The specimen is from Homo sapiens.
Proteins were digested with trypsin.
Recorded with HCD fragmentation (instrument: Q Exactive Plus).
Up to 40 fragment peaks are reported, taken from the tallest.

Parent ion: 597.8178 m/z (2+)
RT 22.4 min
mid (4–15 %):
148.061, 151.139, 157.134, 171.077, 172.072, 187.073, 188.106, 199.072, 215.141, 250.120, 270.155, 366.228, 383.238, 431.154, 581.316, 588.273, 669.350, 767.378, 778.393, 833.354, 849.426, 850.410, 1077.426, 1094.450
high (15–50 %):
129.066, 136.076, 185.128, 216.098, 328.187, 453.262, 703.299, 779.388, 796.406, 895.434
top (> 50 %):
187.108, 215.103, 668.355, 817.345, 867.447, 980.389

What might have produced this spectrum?
DVIAQSQSGTGK(+4.03)
Probability: 0.99

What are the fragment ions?
151.139 → y(1)
157.134 → int(IA-CO)
185.128 → int(IA)
187.108 → a(2)
215.103 → b(2)
216.098 → int(QS)
328.187 → b(3)
366.228 → y(4)
453.262 → y(5)
581.316 → y(6)
668.355 → y(7)
778.393 → y(8)-H2O
779.388 → y(8)-NH3
796.406 → y(8)
849.426 → y(9)-H2O
850.410 → y(9)-NH3
867.447 → y(9)